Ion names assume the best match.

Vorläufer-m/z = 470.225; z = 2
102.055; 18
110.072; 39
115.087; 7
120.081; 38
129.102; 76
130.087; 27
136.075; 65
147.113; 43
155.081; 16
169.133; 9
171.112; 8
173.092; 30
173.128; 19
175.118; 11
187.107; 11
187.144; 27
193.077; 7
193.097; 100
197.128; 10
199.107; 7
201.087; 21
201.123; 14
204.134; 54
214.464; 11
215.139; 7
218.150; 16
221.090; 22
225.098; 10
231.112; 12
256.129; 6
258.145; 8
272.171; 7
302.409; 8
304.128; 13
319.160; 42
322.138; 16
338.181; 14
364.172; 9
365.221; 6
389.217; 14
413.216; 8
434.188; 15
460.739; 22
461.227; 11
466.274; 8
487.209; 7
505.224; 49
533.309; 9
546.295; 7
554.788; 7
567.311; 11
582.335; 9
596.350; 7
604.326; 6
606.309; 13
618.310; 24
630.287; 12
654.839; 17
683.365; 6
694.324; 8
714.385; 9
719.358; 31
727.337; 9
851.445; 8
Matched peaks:
193.097: a2
129.102: y1-H2O
136.075: imm(Y)
204.134: y2
505.224: y5
147.113: y1
319.160: y3
719.358: y7
130.087: y1-NH3
187.144: int(TL-CO)
618.310: y6
221.090: b2
322.138: b3
434.188: y4
304.128: b3-H2O
187.107: y2-NH3
197.128: int(TL-H2O)
487.209: y5-H2O
215.139: int(TL)
Best hit: GYTLADN(deam)GK
Match confidence: 0.99
Runners-up: none found
Modifications: deamidation on N7
Intensity explained: 54%
Measured neutral mass: 938.435 Da
Order taken from the database: G1-Y2

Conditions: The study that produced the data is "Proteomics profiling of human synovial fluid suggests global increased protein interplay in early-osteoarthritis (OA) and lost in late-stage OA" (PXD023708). The sample material stems from Homo sapiens. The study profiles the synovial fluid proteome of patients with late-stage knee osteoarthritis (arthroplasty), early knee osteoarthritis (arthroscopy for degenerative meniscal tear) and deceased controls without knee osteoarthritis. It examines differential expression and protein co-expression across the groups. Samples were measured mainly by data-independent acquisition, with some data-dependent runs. Recorded for this sample: material: synovial fluid; clinical group: knee osteoarthritis. The peptides come from proteins digested with trypsin. Fragment spectra were generated by HCD and measured on Q Exactive HF-X.